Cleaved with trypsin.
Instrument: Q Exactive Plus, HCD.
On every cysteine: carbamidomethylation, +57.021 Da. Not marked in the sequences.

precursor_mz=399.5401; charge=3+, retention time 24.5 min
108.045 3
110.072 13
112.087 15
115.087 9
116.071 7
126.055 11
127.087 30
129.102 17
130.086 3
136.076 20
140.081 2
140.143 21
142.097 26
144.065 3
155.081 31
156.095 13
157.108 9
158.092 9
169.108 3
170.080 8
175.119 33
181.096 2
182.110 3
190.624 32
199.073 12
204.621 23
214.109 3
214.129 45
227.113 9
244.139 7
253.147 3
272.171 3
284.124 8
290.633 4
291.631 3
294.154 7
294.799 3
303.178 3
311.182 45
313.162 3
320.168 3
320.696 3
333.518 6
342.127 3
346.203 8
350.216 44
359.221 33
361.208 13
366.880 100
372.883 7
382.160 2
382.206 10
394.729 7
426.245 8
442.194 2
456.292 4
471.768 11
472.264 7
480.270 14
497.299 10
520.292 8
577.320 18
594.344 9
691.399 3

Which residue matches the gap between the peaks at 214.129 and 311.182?
Here the gap is 97.053, a match for proline (P) with its residue mass of 97.053.

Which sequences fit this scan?
- RGPPPPPRS[Phospho]R [confident, 99%]

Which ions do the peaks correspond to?
112.087 [Imm-R-NH3]; 156.095 [b3²⁺]; 157.108 [y1-H2O]; 158.092 [y1-NH3]; 175.119 [y1]; 204.621 [b4²⁺]; 214.129 [b2]; 244.139 [y2-H3PO4]; 253.147 [b5²⁺]; 294.154 [b3-NH3]; 311.182 [b3]; 346.203 [y6-H3PO4²⁺]; 366.880 [precursor-H3PO4³⁺]; 394.729 [y7-H3PO4²⁺]; 471.768 [y9-H3PO4²⁺]; 594.344 [y5-H3PO4]; 691.399 [y6-H3PO4]

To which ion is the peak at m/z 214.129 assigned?
m/z 214.129 is due to b2, that is, the first 2 residues (RG), charge 1+.

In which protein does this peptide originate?
RNA-binding motif protein, X chromosome (RBMX, P38159), residues 94 to 103.

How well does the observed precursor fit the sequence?
The computed m/z is 399.5398; the error is therefore +0.8 ppm.

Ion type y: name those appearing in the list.
y1.